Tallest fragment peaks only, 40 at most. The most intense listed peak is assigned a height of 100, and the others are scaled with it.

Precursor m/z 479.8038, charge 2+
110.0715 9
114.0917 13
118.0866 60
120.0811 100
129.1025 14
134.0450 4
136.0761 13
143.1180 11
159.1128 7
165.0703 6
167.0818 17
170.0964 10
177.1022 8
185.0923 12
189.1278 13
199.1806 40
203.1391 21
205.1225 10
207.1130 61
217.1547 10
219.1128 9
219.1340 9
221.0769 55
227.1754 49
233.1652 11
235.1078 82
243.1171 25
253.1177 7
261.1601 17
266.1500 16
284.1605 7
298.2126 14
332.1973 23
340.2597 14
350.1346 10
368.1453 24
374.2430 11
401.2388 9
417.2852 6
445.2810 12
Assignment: LLLFAPSVV - almost certain
Mods: none
Formula: C48H79N9O11
Calculated mass: 957.5899 Da
Bond coverage: 5 of 8
Source protein: C4a anaphylatoxin (LOC100059239, A0A9L0R7H5)
Species: Equus caballus
Measured neutral mass: 957.593 Da
Cleavage: one end was not made by the enzyme
Fragment ions: y1 (118.0866) | imm F (120.0811) | a2 (199.1806) | y2 (217.1547) | b2 (227.1754) | internal PSV-H2O (266.1500) | internal PSV (284.1605) | internal LFA (332.1973) | b3 (340.2597) | internal LLF (374.2430) | y4 (401.2388) | internal LLFA (445.2810)

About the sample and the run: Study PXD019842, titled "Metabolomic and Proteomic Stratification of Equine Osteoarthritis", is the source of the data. Derived from Equus caballus. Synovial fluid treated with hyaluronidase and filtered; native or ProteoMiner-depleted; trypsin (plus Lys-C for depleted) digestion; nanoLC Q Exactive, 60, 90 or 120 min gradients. The protein sample was treated with trypsin for digestion. Measurements were performed with Q Exactive as the instrument.